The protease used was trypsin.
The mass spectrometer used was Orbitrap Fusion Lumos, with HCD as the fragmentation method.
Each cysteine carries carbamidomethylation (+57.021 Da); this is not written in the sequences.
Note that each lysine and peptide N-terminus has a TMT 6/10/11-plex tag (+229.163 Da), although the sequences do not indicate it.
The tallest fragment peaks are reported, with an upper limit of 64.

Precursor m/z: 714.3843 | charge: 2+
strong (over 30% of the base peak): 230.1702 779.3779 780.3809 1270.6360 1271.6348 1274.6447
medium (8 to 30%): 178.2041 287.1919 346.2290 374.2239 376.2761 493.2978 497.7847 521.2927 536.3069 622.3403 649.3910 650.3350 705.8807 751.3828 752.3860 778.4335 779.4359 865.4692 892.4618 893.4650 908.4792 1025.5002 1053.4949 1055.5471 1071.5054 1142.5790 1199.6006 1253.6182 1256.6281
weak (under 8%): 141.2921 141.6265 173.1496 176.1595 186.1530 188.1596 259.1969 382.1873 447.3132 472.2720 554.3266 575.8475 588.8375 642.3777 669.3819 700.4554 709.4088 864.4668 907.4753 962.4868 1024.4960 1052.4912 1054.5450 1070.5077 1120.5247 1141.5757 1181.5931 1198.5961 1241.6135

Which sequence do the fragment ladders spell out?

For the precursor at m/z 714.3843 in charge state 2+, the neutral mass is 1426.754 Da.

The y-ion series, read from the C-terminus, with a start of 19.018 (water plus a proton):
y1 376.2761: +357.2583 = K(+229.16)
y2 536.3069: +160.0308 = C(+57.02)
y3 649.3910: +113.0841 = L/I
y4 778.4335: +129.0425 = E
y5 907.4753: +129.0418 = E
y6 1054.5450: +147.0697 = F
y7 1141.5757: +87.0307 = S
Final y -> MH+: 286.19 = G with the terminal +229.16

b ladder, starting at 1.007 for a proton, read from the N-terminus:
b1 287.1919: +286.1846 = G with the terminal +229.16
b2 374.2239: +87.0320 = S
b3 521.2927: +147.0688 = F
b4 650.3350: +129.0423 = E
b5 779.3779: +129.0429 = E
b6 892.4618: +113.0839 = L/I
b7 1052.4912: +160.0294 = C(+57.02)
The last b ion falls 357.26 short of MH+ minus water, which corresponds to K(+229.16)

GSFEELCK is the matched peptide, and its calculated mass is 1426.753 Da. These steps cannot tell L from I.

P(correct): 99%
Interpreted peaks:
cleaved tag 230.1702
b5 779.3779
b4 650.3350
y1 376.2761
y2 536.3069
y3 649.3910
b6 892.4618
b2 374.2239
a5 751.3828
y4 778.4335
b1 287.1919
b3 521.2927
a3 493.2978
a4 622.3403
a2 346.2290
y5 907.4753
b7 1052.4912
a6 864.4668
a1 259.1969
y6 1054.5450
y7 1141.5757
a7 1024.4960